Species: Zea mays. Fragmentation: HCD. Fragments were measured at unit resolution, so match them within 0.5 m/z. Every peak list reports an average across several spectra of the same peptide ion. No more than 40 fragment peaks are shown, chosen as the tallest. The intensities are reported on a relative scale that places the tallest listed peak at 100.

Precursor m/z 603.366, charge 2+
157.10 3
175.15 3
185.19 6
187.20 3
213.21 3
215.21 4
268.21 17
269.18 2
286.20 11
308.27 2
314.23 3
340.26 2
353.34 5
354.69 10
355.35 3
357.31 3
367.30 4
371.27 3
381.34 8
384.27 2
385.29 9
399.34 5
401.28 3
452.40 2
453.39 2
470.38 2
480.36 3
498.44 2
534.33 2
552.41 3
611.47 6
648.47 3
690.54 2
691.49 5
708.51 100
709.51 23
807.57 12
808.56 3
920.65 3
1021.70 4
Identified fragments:
175.15: y1
401.28: y3
611.47: y5
708.51: y6
354.69: y6^2
807.57: y7
920.65: y8
1021.70: y9
185.19: b2
399.34: b4
498.44: b5
384.27: y3-NH3
690.54: y6-H2O
691.49: y6-NH3
268.21: b3-H2O
381.34: b4-H2O
480.36: b5-H2O
371.27: a4
286.20: b3 or y2-H2O
709.51: y6+i
808.56: y7+i
Candidate: IATLVPPLPER - confident, 99%
Formula: C56H96N14O15; Monoisotopic mass: 1204.7180 Da